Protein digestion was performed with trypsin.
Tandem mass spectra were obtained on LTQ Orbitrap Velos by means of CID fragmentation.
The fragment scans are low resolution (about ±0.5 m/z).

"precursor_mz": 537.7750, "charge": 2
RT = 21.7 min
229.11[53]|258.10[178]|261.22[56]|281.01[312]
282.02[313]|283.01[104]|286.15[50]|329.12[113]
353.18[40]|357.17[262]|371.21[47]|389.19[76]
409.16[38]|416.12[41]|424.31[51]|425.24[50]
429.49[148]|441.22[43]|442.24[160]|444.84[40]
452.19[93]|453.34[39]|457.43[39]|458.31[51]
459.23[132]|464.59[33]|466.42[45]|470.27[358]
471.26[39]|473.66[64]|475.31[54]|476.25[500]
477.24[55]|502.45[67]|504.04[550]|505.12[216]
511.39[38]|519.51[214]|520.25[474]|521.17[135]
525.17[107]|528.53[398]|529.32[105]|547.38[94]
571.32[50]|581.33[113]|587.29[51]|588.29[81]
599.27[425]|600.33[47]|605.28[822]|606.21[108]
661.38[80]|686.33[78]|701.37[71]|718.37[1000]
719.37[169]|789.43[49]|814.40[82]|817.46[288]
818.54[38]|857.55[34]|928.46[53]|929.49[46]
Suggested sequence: AGEVLESQNK (99%)
Modified residues: none; Elemental formula: C44H75N13O18; Monoisotopic mass: 1073.5353 Da; Precursor mass error: +0.1 ppm; Intensity explained: 61%; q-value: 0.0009
Peak identities:
229.11[53] n/a|258.10[178] b_3+|261.22[56] y_2+|281.01[312] n/a
282.02[313] n/a|283.01[104] n/a|286.15[50] n/a|329.12[113] a_4+
353.18[40] n/a|357.17[262] b_4+|371.21[47] y_3-H2O+|389.19[76] y_3+
409.16[38] n/a|416.12[41] n/a|424.31[51] n/a|425.24[50] n/a
429.49[148] n/a|441.22[43] n/a|442.24[160] a_5+|444.84[40] n/a
452.19[93] b_5-H2O+|453.34[39] b_5-H2O+ isotope|457.43[39] n/a|458.31[51] y_4-H2O+
459.23[132] y_4-NH3+|464.59[33] n/a|466.42[45] n/a|470.27[358] b_5+
471.26[39] b_5+ isotope|473.66[64] n/a|475.31[54] n/a|476.25[500] y_4+
477.24[55] y_4+ isotope|502.45[67] n/a|504.04[550] n/a|505.12[216] n/a
511.39[38] n/a|519.51[214] n/a|520.25[474] n/a|521.17[135] n/a
525.17[107] n/a|528.53[398] precursor-H2O++|529.32[105] n/a|547.38[94] n/a
571.32[50] a_6+|581.33[113] b_6-H2O+|587.29[51] y_5-H2O+|588.29[81] y_5-NH3+
599.27[425] b_6+|600.33[47] b_6+ isotope|605.28[822] y_5+|606.21[108] y_5+ isotope
661.38[80] n/a|686.33[78] b_7+|701.37[71] y_6-NH3+|718.37[1000] y_6+
719.37[169] y_6+ isotope|789.43[49] n/a|814.40[82] b_8+|817.46[288] y_7+
818.54[38] y_7+ isotope|857.55[34] n/a|928.46[53] n/a|929.49[46] n/a